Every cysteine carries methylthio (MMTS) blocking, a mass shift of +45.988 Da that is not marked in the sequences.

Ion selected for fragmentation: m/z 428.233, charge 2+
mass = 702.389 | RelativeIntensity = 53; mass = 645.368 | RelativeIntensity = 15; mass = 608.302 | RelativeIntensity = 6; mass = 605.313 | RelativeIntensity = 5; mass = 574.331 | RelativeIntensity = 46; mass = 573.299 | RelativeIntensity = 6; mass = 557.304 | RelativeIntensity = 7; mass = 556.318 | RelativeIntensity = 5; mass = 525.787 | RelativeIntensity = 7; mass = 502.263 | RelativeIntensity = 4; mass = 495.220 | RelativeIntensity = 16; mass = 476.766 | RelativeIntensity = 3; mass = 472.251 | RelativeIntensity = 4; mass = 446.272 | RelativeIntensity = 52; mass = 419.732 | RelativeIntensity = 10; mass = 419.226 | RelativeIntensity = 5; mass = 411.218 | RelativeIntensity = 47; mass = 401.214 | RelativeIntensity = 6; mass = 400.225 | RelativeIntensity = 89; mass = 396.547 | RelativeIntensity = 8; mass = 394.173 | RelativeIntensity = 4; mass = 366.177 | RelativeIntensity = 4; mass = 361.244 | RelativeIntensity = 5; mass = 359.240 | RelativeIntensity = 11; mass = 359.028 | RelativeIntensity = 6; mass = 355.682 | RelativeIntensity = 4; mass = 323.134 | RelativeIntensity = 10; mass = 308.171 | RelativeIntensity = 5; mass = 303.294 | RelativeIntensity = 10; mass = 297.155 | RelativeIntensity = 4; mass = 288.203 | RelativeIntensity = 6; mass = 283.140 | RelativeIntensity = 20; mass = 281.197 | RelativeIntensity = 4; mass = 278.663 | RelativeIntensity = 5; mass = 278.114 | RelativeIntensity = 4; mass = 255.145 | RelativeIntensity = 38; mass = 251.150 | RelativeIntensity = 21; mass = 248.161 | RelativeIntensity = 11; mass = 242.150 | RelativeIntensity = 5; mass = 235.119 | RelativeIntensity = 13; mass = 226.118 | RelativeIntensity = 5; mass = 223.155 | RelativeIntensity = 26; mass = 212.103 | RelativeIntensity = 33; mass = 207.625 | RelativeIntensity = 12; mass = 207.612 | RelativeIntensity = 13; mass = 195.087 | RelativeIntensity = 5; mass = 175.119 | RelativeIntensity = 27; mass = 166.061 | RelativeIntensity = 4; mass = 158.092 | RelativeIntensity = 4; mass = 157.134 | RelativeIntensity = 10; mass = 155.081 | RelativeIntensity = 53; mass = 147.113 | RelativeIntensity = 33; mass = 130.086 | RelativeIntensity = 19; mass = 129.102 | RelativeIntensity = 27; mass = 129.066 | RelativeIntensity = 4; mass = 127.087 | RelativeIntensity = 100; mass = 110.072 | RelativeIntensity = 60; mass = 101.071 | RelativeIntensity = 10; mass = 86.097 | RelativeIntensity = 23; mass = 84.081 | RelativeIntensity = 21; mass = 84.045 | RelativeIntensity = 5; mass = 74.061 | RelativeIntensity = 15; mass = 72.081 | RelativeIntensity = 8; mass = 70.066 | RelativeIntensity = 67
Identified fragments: y1 +K = 147.113, y2 +T = 248.161, y3 +L = 361.244, y5 +ED = 605.313, b2 +HI = 251.150, b4 +ED = 495.220, b5 +L = 608.302, y1-H2O = 129.102, y1-NH3 = 130.086, a2 = 223.155, p-H2O++ = 419.226, imm(T) = 74.061, imm(E-H2O) = 84.045, imm(K-NH3) = 84.081, imm(L/I) = 86.097, imm(H) = 110.072
Assignment: HIEDLTK (98%)
Mods: none | Monoisotopic mass: 854.4498 Da | Matched intensity: 25% | Backbone bonds with an ion: 4 of 6 | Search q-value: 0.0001 | Protein match: GRIP and coiled-coil domain-containing protein 2 (Gcc2, Q8CHG3) | Residues: 1038-1044 | Species: Mus musculus

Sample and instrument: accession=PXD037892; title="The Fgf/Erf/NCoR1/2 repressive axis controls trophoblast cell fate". Sample species: Mus musculus. Anti-FLAG M2 co-immunoprecipitation from nuclear extracts of Tbl1x-3xFlag trophoblast stem cells; on-bead trypsin/LysC digestion; nano RSLC coupled to Orbitrap Fusion Lumos or Q Exactive HF. Digestion was done with trypsin. Acquired with HCD fragmentation.